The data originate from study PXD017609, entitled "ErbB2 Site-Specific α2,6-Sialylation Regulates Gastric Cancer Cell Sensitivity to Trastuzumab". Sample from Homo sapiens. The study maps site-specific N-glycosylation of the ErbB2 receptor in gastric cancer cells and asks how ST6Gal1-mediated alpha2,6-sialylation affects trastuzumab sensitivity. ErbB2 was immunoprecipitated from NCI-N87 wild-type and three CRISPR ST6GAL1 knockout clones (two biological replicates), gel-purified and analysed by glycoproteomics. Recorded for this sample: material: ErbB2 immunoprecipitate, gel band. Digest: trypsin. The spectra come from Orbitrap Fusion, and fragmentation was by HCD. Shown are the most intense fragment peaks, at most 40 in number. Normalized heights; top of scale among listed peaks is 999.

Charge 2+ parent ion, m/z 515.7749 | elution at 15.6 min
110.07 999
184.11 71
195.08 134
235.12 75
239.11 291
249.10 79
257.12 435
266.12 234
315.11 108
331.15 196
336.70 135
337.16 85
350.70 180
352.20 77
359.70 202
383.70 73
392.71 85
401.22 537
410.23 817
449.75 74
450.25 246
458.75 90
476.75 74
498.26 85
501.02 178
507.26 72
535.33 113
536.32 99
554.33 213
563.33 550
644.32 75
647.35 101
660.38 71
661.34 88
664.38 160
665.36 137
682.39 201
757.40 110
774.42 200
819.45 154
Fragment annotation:
257.12: y2+
554.33: y5+
682.39: y6+
819.45: y7+
410.23: y7++
458.75: y8++
239.11: b4++
661.34: b6+
774.42: b7+
352.20: y3-H2O+
536.32: y5-H2O+
664.38: y6-H2O+
665.36: y6-NH3+
401.22: y7-H2O++
449.75: y8-H2O++
195.08: b2-NH3+
331.15: b3-H2O+
644.32: b6-NH3+
757.40: b7-NH3+
184.11: a2+
507.26: precursor-NH3++
235.12: PH internal
266.12: HQ internal
337.16: HQA internal
450.25: HQAL internal
660.38: PHQALL internal
110.07: H immonium
Best match: NPHQALLHT
Confidence: 99%
PTMs: none; Precursor error: -0.3 ppm; Matched intensity: 75%; Organism: Homo sapiens; Measured neutral mass: 1029.535 Da; Residues the ladder does not order: A5-L6, H8-T9